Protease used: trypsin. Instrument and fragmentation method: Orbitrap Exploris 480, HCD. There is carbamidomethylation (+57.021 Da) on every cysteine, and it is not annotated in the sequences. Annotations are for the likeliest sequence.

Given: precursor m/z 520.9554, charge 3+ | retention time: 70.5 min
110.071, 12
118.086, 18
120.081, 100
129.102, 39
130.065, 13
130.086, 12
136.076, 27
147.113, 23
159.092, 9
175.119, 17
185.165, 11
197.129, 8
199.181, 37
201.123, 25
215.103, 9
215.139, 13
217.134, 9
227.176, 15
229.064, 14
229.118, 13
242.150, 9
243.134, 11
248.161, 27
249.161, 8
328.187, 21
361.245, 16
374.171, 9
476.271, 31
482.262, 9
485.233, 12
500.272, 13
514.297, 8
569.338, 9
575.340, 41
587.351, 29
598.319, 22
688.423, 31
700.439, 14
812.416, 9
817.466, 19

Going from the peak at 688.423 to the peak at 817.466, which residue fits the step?
A residue mass of 129.043, that of glutamate (E), matches the observed gap of 129.043.

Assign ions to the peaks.
147.113 = y1 +K, 248.161 = y2 +T, 361.245 = y3 +I, 476.271 = y4 +D, 575.340 = y5 +V, 688.423 = y6 +I, 817.466 = y7 +E, 227.176 = b2 +LI, 500.272 = b5 +ESG, 129.102 = y1-H2O, 130.086 = y1-NH3, 482.262 = b5-H2O, 199.181 = a2, 197.129 = IT-H2O internal, 201.123 = DI-CO internal, 215.103 = VD internal, 215.139 = IT internal, 229.118 = DI internal, 243.134 = IE internal, 328.187 = IVD internal, 374.171 = PFE internal, 120.081 = Imm-F

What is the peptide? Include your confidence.
  LIESGPFEIVDITK: firm

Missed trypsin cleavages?
Missed cleavages: none.

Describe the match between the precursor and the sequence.
Calculated m/z 520.9555 implies an error of -0.2 ppm.

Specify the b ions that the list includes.
b2 and b5.

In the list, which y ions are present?
y1, y2, y3, y4, y5, y6 and y7.